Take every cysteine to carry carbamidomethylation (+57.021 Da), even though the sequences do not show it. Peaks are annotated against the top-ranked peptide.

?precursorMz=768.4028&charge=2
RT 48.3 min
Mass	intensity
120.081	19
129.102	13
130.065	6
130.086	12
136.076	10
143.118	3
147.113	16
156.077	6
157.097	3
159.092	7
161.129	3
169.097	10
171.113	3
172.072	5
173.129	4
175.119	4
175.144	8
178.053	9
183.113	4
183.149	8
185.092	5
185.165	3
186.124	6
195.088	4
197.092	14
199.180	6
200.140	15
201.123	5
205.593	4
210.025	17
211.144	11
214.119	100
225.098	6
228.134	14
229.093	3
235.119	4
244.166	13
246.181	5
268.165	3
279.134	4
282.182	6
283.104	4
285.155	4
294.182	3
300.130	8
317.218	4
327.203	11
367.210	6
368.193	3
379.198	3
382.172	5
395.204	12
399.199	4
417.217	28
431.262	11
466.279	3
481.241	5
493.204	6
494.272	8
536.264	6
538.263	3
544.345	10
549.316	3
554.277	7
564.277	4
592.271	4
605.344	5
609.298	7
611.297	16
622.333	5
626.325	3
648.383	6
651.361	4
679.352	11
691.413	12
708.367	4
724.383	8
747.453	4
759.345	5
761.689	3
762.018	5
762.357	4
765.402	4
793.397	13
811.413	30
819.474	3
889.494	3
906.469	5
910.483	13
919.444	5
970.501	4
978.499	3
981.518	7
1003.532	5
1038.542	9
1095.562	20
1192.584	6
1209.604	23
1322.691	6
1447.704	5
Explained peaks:
417.217,y4
554.277,y5 +H
611.297,y6 +G
724.383,y7 +L
811.413,y8 +S
910.483,y9 +V
981.518,y10 +A
1038.542,y11 +G
1095.562,y12 +G
1209.604,y13 +N
1322.691,y14 +I
214.119,b2 +VN
327.203,b3 +I
626.325,b7
793.397,y8-H2O
1192.584,y13-NH3
197.092,b2-NH3
481.241,b5-NH3
538.263,b6-NH3
609.298,b7-NH3
708.367,b8-NH3
186.124,a2
143.118,int(AV-CO)
171.113,int(AV)
172.072,int(NG)
173.129,int(SL-CO)
183.113,int(SL-H2O)
183.149,int(PI-CO)
195.088,int(GH)
200.140,int(NI-CO)
201.123,int(SL)
211.144,int(PI)
228.134,int(NI)
229.093,int(NGG)
235.119,int(HP)
268.165,int(PIG)
285.155,int(ING)
300.130,int(NGGA)
395.204,int(SLGH)
399.199,int(NING)
Possible sequences:
  VNINGGAVSLGHPIGM: very strong, 99%
Chemical formula: C66H110N20O20S
Calculated mass: 1534.7926 Da
Precursor error: -1.0 ppm
Share of listed intensity explained: 55%
Source protein: Acetyl-CoA acetyltransferase, mitochondrial (ACAT1, P24752)
Neutral mass: 1534.791 Da
Residues whose order the peaks leave open: V1-N2, P13-M16

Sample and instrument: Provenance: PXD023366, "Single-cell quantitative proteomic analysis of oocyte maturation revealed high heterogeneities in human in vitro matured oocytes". The biological material was derived from Homo sapiens. Experimental condition: material: oocyte (single cell); time: germinal vesicle stage; treatment: none (immature). Protease: trypsin. MS2 spectra: HCD, acquired on Q Exactive HF.